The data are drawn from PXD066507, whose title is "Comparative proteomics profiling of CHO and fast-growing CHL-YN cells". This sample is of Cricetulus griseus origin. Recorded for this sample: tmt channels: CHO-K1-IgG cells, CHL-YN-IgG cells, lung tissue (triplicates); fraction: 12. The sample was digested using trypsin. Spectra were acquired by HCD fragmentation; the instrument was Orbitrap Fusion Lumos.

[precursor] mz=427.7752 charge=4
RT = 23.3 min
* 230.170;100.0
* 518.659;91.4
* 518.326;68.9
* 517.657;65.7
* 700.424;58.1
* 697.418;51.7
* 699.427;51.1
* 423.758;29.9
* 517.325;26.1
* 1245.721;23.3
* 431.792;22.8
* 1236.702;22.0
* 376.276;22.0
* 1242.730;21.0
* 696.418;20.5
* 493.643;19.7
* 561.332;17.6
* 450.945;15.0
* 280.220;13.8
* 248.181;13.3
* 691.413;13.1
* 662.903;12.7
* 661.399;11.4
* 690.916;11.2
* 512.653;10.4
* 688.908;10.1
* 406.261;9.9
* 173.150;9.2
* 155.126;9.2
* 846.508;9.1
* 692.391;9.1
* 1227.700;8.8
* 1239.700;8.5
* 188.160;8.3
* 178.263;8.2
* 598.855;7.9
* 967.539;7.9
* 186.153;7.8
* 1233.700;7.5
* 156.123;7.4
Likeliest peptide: [TMT6plex]-K[TMT6plex]GSDEK[TMT6plex]K[TMT6plex]
Confidence: 0.90
Molecular formula: C64[13C]16H138N14[15N]4O21
Theoretical neutral mass: 1707.0702 Da
Precursor mass error: +0.9 ppm
Intensity explained: 21%
Neutral mass: 1707.072 Da
Order taken from the database: G2-D4, E5-K6
Fragment matches:
tag ion	230.170
y1	376.276
b4^2+	423.758
y3^2+	431.792
y6^2+	561.332
b4	846.508